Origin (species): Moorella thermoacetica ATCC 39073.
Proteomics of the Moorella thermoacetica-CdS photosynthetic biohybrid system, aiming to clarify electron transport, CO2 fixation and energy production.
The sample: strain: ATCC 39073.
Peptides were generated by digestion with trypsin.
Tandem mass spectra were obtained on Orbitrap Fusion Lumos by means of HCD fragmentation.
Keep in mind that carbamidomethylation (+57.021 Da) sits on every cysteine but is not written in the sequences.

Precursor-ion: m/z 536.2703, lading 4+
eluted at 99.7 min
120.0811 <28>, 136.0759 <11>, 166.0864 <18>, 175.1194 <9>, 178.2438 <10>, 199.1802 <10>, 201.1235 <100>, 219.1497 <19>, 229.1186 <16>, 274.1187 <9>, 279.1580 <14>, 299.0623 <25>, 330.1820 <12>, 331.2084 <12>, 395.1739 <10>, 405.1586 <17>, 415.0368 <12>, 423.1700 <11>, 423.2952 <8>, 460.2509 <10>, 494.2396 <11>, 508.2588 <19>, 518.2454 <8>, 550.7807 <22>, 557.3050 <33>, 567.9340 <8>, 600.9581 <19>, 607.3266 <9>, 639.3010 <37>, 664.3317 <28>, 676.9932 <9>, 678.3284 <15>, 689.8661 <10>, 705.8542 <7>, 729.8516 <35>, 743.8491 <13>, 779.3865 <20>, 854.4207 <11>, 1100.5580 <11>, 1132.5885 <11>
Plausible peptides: unassigned